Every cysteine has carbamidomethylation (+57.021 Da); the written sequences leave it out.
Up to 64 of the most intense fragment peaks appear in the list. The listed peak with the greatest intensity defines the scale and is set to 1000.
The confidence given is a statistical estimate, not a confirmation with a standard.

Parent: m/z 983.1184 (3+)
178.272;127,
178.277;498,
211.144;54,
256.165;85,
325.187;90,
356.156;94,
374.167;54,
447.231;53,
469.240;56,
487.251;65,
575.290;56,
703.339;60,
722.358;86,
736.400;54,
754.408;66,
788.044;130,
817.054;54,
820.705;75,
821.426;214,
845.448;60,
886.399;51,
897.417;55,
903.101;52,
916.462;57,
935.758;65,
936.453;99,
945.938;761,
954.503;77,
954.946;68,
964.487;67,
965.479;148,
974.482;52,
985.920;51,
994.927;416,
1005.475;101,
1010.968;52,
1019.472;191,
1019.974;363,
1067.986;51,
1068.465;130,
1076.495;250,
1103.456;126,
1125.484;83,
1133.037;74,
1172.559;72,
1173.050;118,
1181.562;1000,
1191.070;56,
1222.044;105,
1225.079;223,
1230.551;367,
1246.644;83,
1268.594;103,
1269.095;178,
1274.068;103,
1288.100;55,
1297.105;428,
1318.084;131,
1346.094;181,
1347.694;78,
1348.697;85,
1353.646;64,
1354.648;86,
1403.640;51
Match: AAIGSSPLNFPSSSQRQN(deam)S(ph)DVFQSQGR as its M+1 isotope
Confidence: more likely than not
Could also be: AAIGSSPLNFPSSSQ(deam)RQNS(ph)DVFQSQGR as its M+1 isotope [less likely]; AAIGSSPLNFPSSSQRQ(deam)NS(ph)DVFQSQGR as its M+1 isotope [less likely]
Source protein: DNA replication licensing factor MCM4 (MCM4, P30665); Protein positions: 64-90
Assigned peaks under the best match:
m/z 447.231: y4
m/z 575.290: y5
m/z 722.358: y6
m/z 821.426: y7
m/z 936.453: y8
m/z 1103.456: y9
m/z 994.927: y17++
m/z 1068.465: y18++
m/z 1125.484: y19++
m/z 1230.551: y21++
m/z 1274.068: y22++
m/z 1346.094: y24++
m/z 256.165: b3
m/z 487.251: b6
m/z 1005.475: y9-H3PO4
m/z 897.417: y16-H3PO4++
m/z 945.938: y17-H3PO4++
m/z 985.920: y17-H2O++
m/z 1019.472: y18-H3PO4++
m/z 1076.495: y19-H3PO4++
m/z 1133.037: y20-H3PO4++
m/z 1181.562: y21-H3PO4++
m/z 1222.044: y21-NH3++
m/z 1225.079: y22-H3PO4++
m/z 1268.594: y23-H3PO4++
m/z 1297.105: y24-H3PO4++
m/z 1353.646: y25-H3PO4++
m/z 469.240: b6-H2O
m/z 211.144: int(PL)
m/z 325.187: int(PLN)
m/z 1019.974: y18-H3PO4++ 13C
m/z 1269.095: y23-H3PO4++ 13C

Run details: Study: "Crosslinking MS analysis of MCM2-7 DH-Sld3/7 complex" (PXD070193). The sample derives from Saccharomyces cerevisiae. Recorded for this sample: run type: fraction series; material: purified MCM2-7 double hexamer-Sld3/Sld7 protein complex; treatment: BS3 crosslinking; dose: 5 mM BS3; extract: tryptic peptides, size exclusion enriched crosslinked peptides; fraction: SEC fraction 8. Protein digestion was performed with trypsin. MS used: Orbitrap Fusion Lumos.